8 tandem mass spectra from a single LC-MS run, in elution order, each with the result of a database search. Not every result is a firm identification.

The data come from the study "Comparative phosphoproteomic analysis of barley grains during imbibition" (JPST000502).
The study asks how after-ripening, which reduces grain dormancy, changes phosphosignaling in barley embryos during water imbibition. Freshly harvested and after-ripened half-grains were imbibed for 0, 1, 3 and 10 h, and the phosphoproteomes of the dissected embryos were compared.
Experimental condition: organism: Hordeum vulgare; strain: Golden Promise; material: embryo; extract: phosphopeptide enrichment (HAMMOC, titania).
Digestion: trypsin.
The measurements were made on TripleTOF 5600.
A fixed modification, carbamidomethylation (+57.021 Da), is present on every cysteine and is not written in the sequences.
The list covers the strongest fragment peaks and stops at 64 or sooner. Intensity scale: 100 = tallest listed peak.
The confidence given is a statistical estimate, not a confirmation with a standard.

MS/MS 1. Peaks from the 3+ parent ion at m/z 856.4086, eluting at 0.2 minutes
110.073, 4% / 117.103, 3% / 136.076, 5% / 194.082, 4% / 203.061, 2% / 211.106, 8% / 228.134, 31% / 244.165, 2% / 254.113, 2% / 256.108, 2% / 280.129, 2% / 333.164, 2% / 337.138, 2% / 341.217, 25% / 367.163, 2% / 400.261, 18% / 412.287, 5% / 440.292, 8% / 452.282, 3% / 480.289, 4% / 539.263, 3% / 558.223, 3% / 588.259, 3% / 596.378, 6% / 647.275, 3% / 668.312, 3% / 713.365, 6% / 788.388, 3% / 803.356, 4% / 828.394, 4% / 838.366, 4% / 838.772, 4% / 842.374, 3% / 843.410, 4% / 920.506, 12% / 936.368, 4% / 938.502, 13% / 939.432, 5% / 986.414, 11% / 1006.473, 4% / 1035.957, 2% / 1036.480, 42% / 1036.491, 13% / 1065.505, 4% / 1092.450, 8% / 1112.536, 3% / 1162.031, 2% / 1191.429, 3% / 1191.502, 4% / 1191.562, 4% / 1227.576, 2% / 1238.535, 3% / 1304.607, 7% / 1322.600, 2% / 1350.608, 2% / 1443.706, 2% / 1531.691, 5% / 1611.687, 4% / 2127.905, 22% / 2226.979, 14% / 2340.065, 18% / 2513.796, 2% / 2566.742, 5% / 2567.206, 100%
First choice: VQLVGVDSSAAGSASSDPPSSST(ph)PRK (80%); alternatively VQLVGVDSSAAGSASSDPPSSS(ph)TPRK (20%)
Observed mass: 2566.204 Da
Peak assignments (first sequence): 400.261: y3 +PRK, 668.312: y5 +ST(ph), 842.374: y7 +SS, 939.432: y8 +P, 1036.480: y9 +P, 1238.535: y11 +SD, 1611.687: y16, 986.414: y20^2+, 1035.957: y21^2+ +V, 2127.905: y22 +G, 2226.979: y23 +V, 2340.065: y24 +L, 228.134: b2 +VQ, 341.217: b3 +L, 440.292: b4 +V, 596.378: b6 +GV, 1227.576: y12-H3PO4, 1162.031: y24-NH3^2+, 211.106: b2-NH3, 480.289: b5-NH3, 938.502: b10-H2O, 2567.206: prec

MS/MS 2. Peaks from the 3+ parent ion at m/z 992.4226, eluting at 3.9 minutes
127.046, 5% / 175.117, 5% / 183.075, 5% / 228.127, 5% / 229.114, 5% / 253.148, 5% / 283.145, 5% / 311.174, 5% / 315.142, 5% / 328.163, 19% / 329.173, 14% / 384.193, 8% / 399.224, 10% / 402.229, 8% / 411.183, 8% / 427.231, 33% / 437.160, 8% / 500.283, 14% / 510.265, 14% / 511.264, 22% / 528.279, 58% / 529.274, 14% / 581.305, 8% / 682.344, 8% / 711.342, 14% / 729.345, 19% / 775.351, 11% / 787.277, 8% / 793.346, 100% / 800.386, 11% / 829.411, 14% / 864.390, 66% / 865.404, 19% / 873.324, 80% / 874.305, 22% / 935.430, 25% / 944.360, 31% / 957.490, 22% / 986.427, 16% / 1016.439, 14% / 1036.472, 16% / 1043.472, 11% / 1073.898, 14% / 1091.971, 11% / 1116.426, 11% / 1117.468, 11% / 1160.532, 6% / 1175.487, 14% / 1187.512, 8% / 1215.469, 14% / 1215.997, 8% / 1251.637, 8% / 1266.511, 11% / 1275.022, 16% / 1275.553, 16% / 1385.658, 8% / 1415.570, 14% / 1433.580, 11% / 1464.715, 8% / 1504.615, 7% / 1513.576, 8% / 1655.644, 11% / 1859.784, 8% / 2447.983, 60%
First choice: AQQVTPGFGAGGNAQDDSS(ph)ATAAPDSM(ox)TAR (45%); alternatively AQQVTPGFGAGGNAQDDS(ph)SATAAPDSM(ox)TAR (45%)
Observed mass: 2974.246 Da
Peak assignments (first sequence): 175.117: y1 +R, 793.346: y7, 864.390: y8 +A, 935.430: y9 +A, 1036.472: y10 +T, 2447.983: y25, 1275.022: y26^2+ +T, 328.163: b3 +AQQ, 427.231: b4 +V, 528.279: b5 +T, 682.344: b7 +PG, 829.411: b8 +F, 957.490: b10 +GA, 775.351: y7-H2O, 800.386: y8-CH4SO, 944.360: y18-NH3^2+, 1175.487: y25-H3PO4^2+, 1215.469: y25-H2O^2+, 1215.997: y25-NH3^2+, 1266.511: y26-NH3^2+, 1275.553: y27-H3PO4^2+, 183.075: b2-NH3, 510.265: b5-H2O, 500.283: a5, 986.427: prec-H2O^3+

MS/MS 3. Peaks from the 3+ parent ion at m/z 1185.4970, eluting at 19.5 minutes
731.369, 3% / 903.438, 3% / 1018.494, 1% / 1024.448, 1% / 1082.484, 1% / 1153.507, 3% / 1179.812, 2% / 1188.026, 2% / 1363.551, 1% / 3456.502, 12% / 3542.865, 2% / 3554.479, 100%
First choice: (ac)-AEDTETRPAS(ph)AGAEEREEGEIADDGDGSAAAAAGR (35%); alternatively (ac)-AEDTET(ph)RPASAGAEEREEGEIADDGDGSAAAAAGR (15%); alternatively (ac)-AEDT(ph)ETRPASAGAEEREEGEIADDGDGSAAAAAGR (10%); alternatively something unlisted (40%)
Observed mass: 3553.469 Da
Peak assignments (first sequence): 731.369: y9, 903.438: y11 +GD, 1188.026: y25^2+, 1082.484: b10-H3PO4, 1153.507: b11-H3PO4, 1363.551: b26-H3PO4^2+, 1179.812: prec-NH3^3+, 3554.479: prec

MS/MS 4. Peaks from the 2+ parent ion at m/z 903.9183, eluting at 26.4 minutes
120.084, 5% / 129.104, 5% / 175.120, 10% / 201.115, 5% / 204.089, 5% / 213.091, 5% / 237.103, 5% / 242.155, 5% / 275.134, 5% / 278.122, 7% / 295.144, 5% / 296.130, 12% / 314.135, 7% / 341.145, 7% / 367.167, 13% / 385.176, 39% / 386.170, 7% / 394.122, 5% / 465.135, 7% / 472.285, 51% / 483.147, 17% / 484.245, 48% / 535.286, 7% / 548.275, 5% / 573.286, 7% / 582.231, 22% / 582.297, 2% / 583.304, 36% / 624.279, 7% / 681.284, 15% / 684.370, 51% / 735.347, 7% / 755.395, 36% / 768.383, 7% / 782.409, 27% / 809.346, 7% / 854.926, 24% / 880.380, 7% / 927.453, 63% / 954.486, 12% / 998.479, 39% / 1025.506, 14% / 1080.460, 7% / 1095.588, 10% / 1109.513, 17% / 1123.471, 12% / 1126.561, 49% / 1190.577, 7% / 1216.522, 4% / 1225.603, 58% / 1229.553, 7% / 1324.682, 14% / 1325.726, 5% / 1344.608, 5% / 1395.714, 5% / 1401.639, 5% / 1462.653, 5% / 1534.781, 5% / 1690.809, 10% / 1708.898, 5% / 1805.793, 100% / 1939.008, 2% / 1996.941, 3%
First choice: (ac)-S(ph)TTAVVQAGDAPDPTVR (75%); alternatively (ac)-ST(ph)TAVVQAGDAPDPTVR (20%); alternatively (ac)-STT(ph)AVVQAGDAPDPTVR (5%)
Observed mass: 1805.822 Da
Peak assignments (first sequence): 175.120: y1 +R, 472.285: y4 +PTV, 684.370: y6 +PD, 755.395: y7 +A, 927.453: y9 +GD, 998.479: y10 +A, 1126.561: y11 +Q, 1225.603: y12 +V, 1324.682: y13 +V, 1395.714: y14 +A, 483.147: b4, 681.284: b6 +VV, 809.346: b7 +Q, 880.380: b8 +A, 1123.471: b11 +GDA, 1109.513: y11-NH3, 213.091: b2-H3PO4, 314.135: b3-H3PO4, 385.176: b4-H3PO4, 465.135: b4-H2O, 484.245: b5-H3PO4, 583.304: b6-H3PO4, 782.409: b8-H3PO4, 1025.506: b11-H3PO4, 854.926: prec-H3PO4^2+, 341.145: internal GDAP

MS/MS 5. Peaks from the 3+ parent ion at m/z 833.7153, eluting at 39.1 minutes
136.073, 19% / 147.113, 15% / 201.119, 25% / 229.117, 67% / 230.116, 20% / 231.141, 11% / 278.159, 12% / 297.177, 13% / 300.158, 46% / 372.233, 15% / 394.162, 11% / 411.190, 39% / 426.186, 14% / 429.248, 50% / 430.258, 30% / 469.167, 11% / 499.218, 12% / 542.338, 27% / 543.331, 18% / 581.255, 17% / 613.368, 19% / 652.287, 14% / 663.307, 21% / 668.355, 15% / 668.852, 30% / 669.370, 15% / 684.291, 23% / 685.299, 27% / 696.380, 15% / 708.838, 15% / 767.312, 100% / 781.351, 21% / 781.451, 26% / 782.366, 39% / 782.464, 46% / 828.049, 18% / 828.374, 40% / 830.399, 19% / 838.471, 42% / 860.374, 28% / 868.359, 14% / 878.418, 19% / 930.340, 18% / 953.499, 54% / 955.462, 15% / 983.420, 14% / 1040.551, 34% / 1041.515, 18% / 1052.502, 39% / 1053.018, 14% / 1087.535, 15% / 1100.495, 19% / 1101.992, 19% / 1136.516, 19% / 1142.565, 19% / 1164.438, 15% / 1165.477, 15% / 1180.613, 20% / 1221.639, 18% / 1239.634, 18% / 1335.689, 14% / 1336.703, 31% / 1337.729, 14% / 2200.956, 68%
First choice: DLAPPTDASDT(ph)PPTSDGPAALGGPAK (50%); alternatively DLAPPTDAS(ph)DTPPTSDGPAALGGPAK (30%); alternatively DLAPPT(ph)DASDTPPTSDGPAALGGPAK (15%)
Observed mass: 2498.124 Da
Peak assignments (first sequence): 147.113: y1 +K, 429.248: y5, 542.338: y6 +L, 613.368: y7 +A, 781.451: y9 +PA, 838.471: y10 +G, 953.499: y11 +D, 1040.551: y12 +S, 1335.689: y15 +PPT, 668.355: y15^2+, 1100.495: y23^2+, 229.117: b2 +DL, 300.158: b3 +A, 983.420: b10, 1164.438: b11 +T(ph), 828.049: prec-NH3^3+, 411.190: internal PPTD

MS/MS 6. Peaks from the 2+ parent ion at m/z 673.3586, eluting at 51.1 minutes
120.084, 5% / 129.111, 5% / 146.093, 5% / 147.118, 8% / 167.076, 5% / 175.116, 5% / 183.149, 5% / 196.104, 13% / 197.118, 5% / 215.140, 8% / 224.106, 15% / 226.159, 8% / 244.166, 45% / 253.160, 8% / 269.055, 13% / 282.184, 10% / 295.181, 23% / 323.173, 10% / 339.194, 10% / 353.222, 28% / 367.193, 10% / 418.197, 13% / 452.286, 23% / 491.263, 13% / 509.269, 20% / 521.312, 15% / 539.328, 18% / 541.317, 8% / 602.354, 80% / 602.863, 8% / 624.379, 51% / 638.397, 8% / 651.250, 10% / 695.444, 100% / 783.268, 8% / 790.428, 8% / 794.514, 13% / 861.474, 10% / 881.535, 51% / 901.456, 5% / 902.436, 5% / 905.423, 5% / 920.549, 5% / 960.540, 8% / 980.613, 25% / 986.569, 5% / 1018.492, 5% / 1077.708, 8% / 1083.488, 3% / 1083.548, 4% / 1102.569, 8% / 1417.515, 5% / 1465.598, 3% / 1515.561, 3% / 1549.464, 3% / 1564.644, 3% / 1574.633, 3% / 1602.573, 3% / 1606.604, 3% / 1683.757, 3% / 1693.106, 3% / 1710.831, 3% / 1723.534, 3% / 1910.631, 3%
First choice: TS(ph)PVSVPLAAVPK (75%); alternatively T(ph)SPVSVPLAAVPK (25%)
Observed mass: 1344.703 Da
Peak assignments (first sequence): 244.166: y2 +PK, 695.444: y7, 794.514: y8 +V, 881.535: y9 +S, 980.613: y10 +V, 539.328: y11^2+ +P, 269.055: b2 +TS(ph), 1102.569: b11, 367.193: b4-H3PO4, 624.379: prec-H3PO4^2+, 452.286: internal PLAAV

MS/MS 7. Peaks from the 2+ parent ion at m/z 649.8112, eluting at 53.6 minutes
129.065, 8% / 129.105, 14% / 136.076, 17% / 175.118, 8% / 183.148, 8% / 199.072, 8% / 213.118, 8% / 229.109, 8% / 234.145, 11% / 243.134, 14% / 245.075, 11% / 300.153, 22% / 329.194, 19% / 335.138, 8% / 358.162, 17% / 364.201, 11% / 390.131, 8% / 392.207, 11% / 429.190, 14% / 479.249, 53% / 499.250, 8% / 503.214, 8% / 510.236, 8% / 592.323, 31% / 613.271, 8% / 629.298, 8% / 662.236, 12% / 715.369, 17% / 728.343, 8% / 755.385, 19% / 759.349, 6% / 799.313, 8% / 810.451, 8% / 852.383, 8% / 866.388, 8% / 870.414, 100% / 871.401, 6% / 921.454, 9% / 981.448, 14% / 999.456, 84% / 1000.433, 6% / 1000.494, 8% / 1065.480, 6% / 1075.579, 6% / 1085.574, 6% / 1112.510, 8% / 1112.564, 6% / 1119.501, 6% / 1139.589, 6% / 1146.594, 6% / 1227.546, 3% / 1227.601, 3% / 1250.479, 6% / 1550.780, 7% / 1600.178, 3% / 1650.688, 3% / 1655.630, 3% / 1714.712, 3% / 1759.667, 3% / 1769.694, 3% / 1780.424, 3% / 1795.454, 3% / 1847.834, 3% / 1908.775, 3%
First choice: ADIEDYLSSASK (99%)
Explained intensity: 54%
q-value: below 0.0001
Observed mass: 1297.608 Da
Peak assignments: 234.145: y2 +SK, 392.207: y4 +SA, 479.249: y5 +S, 592.323: y6 +L, 755.385: y7 +Y, 870.414: y8 +D, 999.456: y9 +E, 1112.564: y10 +I, 1227.546: y11 +D, 300.153: b3 +ADI, 429.190: b4 +E, 1065.480: b10, 981.448: y9-H2O, 243.134: internal IE, 245.075: internal ED, 136.076: imm(Y)

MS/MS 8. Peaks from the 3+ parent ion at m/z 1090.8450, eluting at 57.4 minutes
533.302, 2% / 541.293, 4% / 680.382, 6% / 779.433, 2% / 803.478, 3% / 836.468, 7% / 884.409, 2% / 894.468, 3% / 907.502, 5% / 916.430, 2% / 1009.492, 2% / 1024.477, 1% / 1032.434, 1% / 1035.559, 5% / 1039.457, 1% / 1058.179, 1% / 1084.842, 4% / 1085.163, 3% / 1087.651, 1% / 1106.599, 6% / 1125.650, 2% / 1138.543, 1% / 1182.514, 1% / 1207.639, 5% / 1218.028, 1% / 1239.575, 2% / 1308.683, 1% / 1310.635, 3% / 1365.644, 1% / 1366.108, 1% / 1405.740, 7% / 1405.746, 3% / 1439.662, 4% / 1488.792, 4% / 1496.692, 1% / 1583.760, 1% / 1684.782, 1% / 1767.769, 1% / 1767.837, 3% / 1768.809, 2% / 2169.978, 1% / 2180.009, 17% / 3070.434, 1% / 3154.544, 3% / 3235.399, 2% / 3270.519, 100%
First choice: LSPKDPQQDETAEGSTT(ph)PTTAQAGVFGSLTR (85%); alternatively LSPKDPQQDETAEGS(ph)TTPTTAQAGVFGSLTR (5%)
Explained intensity: 81%
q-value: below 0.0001
Observed mass: 3269.513 Da
Peak assignments (first sequence): 533.302: y5, 680.382: y6 +F, 779.433: y7 +V, 836.468: y8 +G, 907.502: y9 +A, 1035.559: y10 +Q, 1106.599: y11 +A, 1207.639: y12 +T, 1308.683: y13 +T, 1405.746: y14 +P, 916.430: y18^2+, 1365.644: y26^2+, 3070.434: y29 +PKD, 541.293: b5, 894.468: b8 +PQQ, 1009.492: b9 +D, 1138.543: b10 +E, 1239.575: b11 +T, 1310.635: b12 +A, 1439.662: b13 +E, 1496.692: b14 +G, 1684.782: b16 +ST, 1032.434: b19^2+ +T(ph)PT, 1182.514: b22^2+ +TAQ, 1218.028: b23^2+ +A, 1488.792: y15-H3PO4, 1767.837: b17-H3PO4, 884.409: b17-H3PO4^2+, 1058.179: prec-H3PO4^3+, 1084.842: prec-H2O^3+, 1085.163: prec-NH3^3+, 3270.519: prec